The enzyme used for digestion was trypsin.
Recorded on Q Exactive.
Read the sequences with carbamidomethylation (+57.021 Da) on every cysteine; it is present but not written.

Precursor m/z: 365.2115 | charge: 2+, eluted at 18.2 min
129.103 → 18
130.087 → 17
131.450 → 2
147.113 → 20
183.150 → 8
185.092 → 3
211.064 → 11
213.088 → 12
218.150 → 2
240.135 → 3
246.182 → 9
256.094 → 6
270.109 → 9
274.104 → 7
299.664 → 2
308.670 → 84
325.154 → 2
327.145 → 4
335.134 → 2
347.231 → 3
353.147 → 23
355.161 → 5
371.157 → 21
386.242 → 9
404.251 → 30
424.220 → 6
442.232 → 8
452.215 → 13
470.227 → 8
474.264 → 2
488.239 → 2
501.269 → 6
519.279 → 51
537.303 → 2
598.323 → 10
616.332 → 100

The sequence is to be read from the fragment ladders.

Given a precursor m/z of 365.2115 and a charge of 2+, the neutral mass equals 728.408 Da.

y series (read from the C-terminus; start 19.018, water plus a proton):
y1 147.113: +128.095 = K
y2 246.182: +99.069 = V
y3 347.231: +101.049 = T
y4 404.251: +57.020 = G
y5 519.279: +115.028 = D
y6 616.332: +97.053 = P
Going from the last y ion to the whole peptide (MH+): 113.08 = L/I

Peptide matched to the spectrum: LPDGTVK, computed mass 728.407 Da. Telling L from I takes more than these masses.

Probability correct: 99%
Annotated peaks:
- y1, 147.113
- y2, 246.182
- y3, 347.231
- y4, 404.251
- y5, 519.279
- y6, 616.332
- y6²⁺, 308.670
- y1-H2O, 129.103
- y1-NH3, 130.087
- y4-H2O, 386.242
- y5-H2O, 501.269
- y6-H2O, 598.323
- y6-H2O²⁺, 299.664
- a2, 183.150
- internal PD-CO, 185.092
- internal PD, 213.088
- internal DGT-H2O, 256.094
- internal PDG, 270.109
- internal DGT, 274.104
- internal PDGT, 371.157
- internal PDGTV, 470.227